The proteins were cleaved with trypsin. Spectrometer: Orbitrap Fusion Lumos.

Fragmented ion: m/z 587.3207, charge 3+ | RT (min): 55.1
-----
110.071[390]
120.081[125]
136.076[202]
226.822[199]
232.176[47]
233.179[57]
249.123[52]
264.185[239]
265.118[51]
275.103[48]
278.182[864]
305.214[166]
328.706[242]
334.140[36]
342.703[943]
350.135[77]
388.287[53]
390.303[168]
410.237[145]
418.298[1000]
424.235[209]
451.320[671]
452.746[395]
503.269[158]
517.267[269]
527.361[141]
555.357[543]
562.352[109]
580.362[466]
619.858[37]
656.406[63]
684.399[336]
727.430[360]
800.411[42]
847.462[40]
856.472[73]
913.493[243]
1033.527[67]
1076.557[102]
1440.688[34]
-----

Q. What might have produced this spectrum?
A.
* (+304.21)-LHEYGEFEK(+304.21) [secure, 99%]

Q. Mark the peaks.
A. {"imm. H": 110.071, "imm. F": 120.081, "imm. Y": 136.076, "b2²⁺": 278.182, "tag ion": 305.214, "int(GEF)": 334.140, "b3²⁺": 342.703, "int(EYG)": 350.135, "a1": 390.303, "b1": 418.298, "b4²⁺": 424.235, "y1": 451.320, "b5²⁺": 452.746, "b6²⁺": 517.267, "a2": 527.361, "b2": 555.357, "y2-H2O": 562.352, "y2": 580.362, "a3": 656.406, "b3": 684.399, "y3": 727.430, "b4": 847.462, "y4": 856.472, "y5": 913.493, "b6": 1033.527, "y6": 1076.557}

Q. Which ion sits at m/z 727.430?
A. Ion: y3. m/z: 727.430. Corresponds to the last 3 residues (FEK), charge 1+.

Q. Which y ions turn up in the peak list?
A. y1, y2, y3, y4, y5 and y6.

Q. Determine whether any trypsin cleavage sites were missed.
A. Zero missed sites.

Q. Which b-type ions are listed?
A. b1, b2, b3, b4, b5 and b6.